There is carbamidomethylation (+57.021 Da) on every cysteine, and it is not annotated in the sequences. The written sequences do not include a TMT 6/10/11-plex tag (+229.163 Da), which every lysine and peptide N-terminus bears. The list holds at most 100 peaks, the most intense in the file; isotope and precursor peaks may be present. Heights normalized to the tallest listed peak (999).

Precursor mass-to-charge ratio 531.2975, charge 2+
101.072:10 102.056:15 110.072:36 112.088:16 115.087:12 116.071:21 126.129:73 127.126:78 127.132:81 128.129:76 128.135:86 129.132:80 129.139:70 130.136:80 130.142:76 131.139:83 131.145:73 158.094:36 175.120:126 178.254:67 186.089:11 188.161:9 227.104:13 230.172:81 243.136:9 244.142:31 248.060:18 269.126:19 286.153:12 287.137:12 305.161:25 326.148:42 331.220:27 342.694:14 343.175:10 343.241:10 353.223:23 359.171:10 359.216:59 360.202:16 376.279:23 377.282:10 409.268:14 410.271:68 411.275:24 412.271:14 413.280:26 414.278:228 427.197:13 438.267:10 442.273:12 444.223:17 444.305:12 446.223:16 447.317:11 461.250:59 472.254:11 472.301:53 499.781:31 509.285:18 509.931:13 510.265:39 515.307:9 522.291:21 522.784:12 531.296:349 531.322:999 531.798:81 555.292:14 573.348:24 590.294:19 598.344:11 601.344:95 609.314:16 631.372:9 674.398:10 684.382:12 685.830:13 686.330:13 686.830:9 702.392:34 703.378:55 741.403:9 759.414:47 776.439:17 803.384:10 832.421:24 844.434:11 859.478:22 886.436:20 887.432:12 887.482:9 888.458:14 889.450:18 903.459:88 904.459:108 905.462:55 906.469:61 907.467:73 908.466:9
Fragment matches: 175.120 = y1, 360.202 = y3, 461.250 = y4, 590.294 = y5, 703.378 = y6, 359.216 = b1, 472.301 = b2, 601.344 = b3, 702.392 = b4, 759.414 = b5, 887.482 = b6, 158.094 = y1-NH3, 286.153 = y2-NH3, 343.175 = y3-NH3, 444.223 = y4-NH3, 287.137 = y5-NH3²⁺, 684.382 = b4-H2O, 741.403 = b5-H2O, 331.220 = a1, 444.305 = a2, 573.348 = a3, 674.398 = a4, 859.478 = a6, 522.291 = precursor-H2O²⁺, 522.784 = precursor-NH3²⁺, 531.296 = precursor²⁺, 101.072 = immonium Q, 102.056 = immonium E, 112.088 = immonium R-NH3, 230.172 = intact tag, 126.129 = tag reporter, 127.126 = tag reporter, 127.132 = tag reporter, 128.129 = tag reporter, 128.135 = tag reporter, 129.132 = tag reporter, 129.139 = tag reporter, 130.136 = tag reporter, 130.142 = tag reporter, 131.139 = tag reporter, 131.145 = tag reporter, 531.798 = precursor²⁺+i
Rank 1: ELETGQR
Confidence in the match: 99%
Modified residues: only the fixed ones
Chemical formula: C41[13C]4H77N12[15N]O16
Theoretical neutral mass: 1060.5716 Da
Precursor error: +8.3 ppm
Explained intensity: 46%
Bonds covered: 6 of 6
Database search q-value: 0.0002
Protein's organism: Desulfitobacterium hafniense
Measured neutral mass: 1060.580 Da
Order taken from the database: none

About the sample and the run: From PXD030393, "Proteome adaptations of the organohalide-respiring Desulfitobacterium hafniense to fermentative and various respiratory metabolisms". Organism(s): Desulfitobacterium hafniense DCB-2. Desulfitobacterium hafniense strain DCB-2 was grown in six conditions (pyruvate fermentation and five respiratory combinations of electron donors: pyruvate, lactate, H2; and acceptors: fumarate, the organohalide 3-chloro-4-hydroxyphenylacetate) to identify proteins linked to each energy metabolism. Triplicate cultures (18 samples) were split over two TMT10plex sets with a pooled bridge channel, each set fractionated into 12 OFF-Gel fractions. Sample details: strain: DCB-2; material: cells; extract: OFF-Gel peptide fraction; fraction: 01. enzyme=trypsin. Mass spectrometer Orbitrap Fusion Lumos, fragmentation HCD.